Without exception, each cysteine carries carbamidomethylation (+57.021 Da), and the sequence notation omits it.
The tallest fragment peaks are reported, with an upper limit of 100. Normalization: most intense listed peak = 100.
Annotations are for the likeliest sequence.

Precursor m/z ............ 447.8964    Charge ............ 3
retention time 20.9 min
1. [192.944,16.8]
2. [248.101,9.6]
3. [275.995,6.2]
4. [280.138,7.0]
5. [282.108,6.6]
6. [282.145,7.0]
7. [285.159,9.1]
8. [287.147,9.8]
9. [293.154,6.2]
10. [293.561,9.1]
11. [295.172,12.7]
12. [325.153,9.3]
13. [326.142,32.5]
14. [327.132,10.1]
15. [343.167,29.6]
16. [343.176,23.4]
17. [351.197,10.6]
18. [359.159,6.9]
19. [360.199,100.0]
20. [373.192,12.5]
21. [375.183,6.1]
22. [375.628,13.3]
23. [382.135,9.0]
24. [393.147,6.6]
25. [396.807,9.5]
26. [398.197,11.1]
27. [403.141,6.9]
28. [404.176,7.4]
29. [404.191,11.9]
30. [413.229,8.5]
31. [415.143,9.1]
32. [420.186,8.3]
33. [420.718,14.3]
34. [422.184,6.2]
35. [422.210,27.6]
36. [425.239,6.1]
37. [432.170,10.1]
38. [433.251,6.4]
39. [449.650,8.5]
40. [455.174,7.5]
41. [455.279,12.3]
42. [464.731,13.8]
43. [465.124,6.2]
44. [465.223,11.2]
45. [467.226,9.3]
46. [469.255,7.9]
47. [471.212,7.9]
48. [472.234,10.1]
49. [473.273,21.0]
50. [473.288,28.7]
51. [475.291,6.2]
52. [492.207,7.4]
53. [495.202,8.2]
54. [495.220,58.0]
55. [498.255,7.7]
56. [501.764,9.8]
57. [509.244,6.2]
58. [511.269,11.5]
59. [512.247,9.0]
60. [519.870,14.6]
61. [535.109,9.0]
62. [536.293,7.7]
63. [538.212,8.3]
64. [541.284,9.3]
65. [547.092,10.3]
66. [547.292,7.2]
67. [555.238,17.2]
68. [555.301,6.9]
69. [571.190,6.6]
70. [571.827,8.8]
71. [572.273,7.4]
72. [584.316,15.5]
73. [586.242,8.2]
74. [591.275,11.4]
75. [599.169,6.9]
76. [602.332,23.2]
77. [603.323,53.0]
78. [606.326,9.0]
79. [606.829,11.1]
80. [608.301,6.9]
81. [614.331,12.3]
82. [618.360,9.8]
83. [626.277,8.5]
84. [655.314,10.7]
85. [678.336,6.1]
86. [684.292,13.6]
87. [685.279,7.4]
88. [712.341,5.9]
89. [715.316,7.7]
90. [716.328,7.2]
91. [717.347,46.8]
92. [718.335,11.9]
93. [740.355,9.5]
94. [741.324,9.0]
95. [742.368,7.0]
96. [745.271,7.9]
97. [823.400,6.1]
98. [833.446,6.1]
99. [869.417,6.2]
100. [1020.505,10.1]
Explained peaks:
* 293.154 = y5-NH3 2+
* 327.132 = PDN internal
* 343.176 = y3-NH3
* 360.199 = y3
* 398.197 = b4
* 473.288 = y4
* 495.220 = b5-NH3
* 512.247 = b5
* 555.238 = PDNLD internal
* 584.316 = y5-H2O
* 602.332 = y5
* 608.301 = b6-NH3
* 717.347 = y6
* 740.355 = b7
* 869.417 = b8
Leading candidate: GKPDNLDEIGQR (confidence 99%)
Modifications: none
Formula: C55H92N18O21
Cleavages seen: 6 of 11
From protein: Sulfotransferase family protein (CCNA_01156, A0A0H3C5R1)
Protein's organism: Caulobacter vibrioides
Observed mass: 1340.667 Da

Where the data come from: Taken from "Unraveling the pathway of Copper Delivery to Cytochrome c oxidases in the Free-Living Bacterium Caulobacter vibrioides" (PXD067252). In terms of species, the sample is from Caulobacter vibrioides NA1000. Sample conditions: strain: NA1000; material: whole cells. Protease: trypsin. The instrument in this experiment was timsTOF Pro.